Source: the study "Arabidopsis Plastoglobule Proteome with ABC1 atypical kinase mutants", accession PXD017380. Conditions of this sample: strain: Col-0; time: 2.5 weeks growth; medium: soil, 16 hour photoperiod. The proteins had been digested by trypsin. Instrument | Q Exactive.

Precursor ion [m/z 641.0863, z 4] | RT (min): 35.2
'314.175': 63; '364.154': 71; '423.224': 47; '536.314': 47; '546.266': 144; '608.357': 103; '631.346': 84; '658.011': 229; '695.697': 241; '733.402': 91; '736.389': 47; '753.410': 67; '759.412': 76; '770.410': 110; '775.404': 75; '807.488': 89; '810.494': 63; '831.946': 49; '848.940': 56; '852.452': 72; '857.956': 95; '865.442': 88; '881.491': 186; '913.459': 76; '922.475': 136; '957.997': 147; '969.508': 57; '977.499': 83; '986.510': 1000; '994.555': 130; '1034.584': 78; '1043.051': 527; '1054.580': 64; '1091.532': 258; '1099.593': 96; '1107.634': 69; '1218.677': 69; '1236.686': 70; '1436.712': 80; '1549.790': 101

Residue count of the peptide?
The peptide is 22 residues long.

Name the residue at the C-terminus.
Lysine, written K.

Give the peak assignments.
423.224 y3
536.314 y4
736.389 y6
865.442 y7
1091.532 y9
546.266 y9^2
857.956 y14^2
922.475 y15^2
957.997 y16^2
986.510 y17^2
658.011 y17^3
1043.051 y18^2
695.697 y18^3
1099.593 y19^2
733.402 y19^3
364.154 b3
848.940 b15^2
913.459 b16^2
977.499 y17-H2O^2

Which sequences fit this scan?
YAELLGAEERPLKPEEAELFEK
Certainty: secure
Competing matches: n/a